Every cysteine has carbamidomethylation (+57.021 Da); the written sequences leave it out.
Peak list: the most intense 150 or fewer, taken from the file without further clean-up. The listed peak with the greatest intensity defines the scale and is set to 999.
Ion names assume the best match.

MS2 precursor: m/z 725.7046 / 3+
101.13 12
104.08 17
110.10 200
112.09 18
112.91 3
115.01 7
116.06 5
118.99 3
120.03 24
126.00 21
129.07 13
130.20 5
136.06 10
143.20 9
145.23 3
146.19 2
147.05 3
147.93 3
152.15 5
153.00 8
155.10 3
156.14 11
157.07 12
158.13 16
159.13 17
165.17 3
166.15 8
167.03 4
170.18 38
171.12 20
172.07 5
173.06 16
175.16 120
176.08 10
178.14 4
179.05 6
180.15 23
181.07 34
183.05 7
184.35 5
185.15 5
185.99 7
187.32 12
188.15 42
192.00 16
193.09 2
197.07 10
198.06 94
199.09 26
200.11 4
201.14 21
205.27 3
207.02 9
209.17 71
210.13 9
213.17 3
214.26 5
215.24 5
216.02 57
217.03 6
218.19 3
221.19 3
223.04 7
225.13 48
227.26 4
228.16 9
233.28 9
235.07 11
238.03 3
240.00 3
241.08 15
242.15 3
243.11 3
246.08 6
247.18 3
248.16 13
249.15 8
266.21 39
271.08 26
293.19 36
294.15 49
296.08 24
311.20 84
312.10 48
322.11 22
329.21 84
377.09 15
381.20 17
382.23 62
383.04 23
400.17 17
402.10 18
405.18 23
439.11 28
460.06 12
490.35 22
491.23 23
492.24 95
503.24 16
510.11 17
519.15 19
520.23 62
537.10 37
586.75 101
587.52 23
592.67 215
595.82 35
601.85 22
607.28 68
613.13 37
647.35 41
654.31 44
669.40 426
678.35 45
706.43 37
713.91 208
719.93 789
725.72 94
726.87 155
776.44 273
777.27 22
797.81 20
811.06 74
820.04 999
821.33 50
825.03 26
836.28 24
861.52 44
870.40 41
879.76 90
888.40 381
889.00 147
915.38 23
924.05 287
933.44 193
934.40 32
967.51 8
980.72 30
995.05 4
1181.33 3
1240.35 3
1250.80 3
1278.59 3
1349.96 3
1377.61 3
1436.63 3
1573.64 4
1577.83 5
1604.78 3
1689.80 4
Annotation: 175.16 [y1 +R], 678.35 [y6], 836.28 [y8 +GT], 933.44 [y9 +P], 595.82 [y11^2+ +TR], 669.40 [y12^2+ +F], 820.04 [y15^2+ +SVD], 888.40 [y16^2+ +H], 592.67 [y16^3+], 924.05 [y17^2+ +A], 980.72 [y18^2+ +L], 216.02 [b2 +QS], 329.21 [b3 +L], 271.08 [y2-NH3], 811.06 [y15-H2O^2+], 198.06 [b2-H2O], 311.20 [b3-H2O], 382.23 [b4-H2O], 821.33 [b8-NH3], 188.15 [a2], 879.76 [y16-H2O^2+ or y16-NH3^2+], 719.93 [prec-H2O^3+], 110.10 [H immonium], 120.03 [F immonium], 383.04 [b4-H2O 13C], 934.40 [y9 13C]
Match: QSLAHSVDFTRPGTASTMLR
P(correct): 0.99
Calculated mass: 2174.0902 Da
Error: +0.8 ppm
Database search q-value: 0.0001

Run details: Digest: trypsin. Data were collected on Orbitrap Fusion Lumos. Fragments were measured at unit resolution, so match them within 0.5 m/z.